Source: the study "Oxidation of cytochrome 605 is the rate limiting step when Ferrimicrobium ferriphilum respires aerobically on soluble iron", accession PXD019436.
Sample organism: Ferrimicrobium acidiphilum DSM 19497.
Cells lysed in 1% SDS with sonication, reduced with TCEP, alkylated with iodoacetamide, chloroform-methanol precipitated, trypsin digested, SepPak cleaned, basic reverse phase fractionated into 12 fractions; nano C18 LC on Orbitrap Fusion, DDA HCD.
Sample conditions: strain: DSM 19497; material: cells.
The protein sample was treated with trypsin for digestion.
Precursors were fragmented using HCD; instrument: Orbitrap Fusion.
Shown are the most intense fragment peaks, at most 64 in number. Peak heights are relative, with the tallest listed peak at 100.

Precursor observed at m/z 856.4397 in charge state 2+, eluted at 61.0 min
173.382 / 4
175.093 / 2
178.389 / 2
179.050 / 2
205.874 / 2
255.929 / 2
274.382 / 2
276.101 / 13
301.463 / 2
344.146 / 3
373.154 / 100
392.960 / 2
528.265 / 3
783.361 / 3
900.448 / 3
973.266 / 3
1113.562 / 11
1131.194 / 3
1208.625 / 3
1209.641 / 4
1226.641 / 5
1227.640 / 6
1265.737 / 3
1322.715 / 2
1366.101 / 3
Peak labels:
y1 +C[Carbamidomethyl]	179.050
y2 +P	276.101
y3 +P	373.154
b3 +DLD	344.146
b5 +LA	528.265
b8 +SWV	900.448
b10 +NV	1113.562
b11 +L	1226.641
b7-H2O	783.361
b11-H2O	1208.625
b11 13C	1227.640
Proposed peptide: DLDLASWVNVLIPPC[Carbamidomethyl] 99%
Chemical formula: C78H122N18O23S
Monoisotopic mass: 1710.8651 Da
Bonds covered: 8 of 14
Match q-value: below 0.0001
Source protein: Putative pterin-4-alpha-carbinolamine dehydratase (FEAC_08340, A0A0D8FVU6)
Observed mass: 1710.865 Da
Order not fixed by the main ion series: D1-D3, L4-A5, S6-V8, N9-V10